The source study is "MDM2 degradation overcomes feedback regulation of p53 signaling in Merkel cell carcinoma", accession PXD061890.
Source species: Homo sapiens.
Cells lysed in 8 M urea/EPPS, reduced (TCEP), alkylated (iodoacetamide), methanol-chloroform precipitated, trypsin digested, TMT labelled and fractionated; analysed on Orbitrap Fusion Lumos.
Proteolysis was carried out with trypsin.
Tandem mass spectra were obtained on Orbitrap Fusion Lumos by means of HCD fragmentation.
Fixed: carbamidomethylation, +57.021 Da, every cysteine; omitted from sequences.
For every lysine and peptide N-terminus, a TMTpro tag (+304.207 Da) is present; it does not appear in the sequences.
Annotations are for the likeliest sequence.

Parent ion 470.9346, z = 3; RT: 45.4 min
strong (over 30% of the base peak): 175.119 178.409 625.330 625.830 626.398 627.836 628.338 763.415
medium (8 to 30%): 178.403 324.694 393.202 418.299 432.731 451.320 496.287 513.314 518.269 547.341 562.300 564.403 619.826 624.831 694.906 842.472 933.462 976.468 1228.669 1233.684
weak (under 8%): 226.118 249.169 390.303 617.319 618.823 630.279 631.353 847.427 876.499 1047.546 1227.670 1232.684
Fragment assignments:
y1 +R 175.119
y4 +PQI 513.314
y5 +L 626.398
y7^2+ +TD[Cation:Na] 432.731
b1 +I 418.299
b2 +E 547.341
y4-17 496.287
y7-17 847.427
y8-17 976.468
a1 390.303
Suggested sequence: IETDLPQIR, carrying a sodium ion in place of a proton (+21.982 Da) at an undetermined site
Confidence: 0.90
Measured neutral mass: 1409.782 Da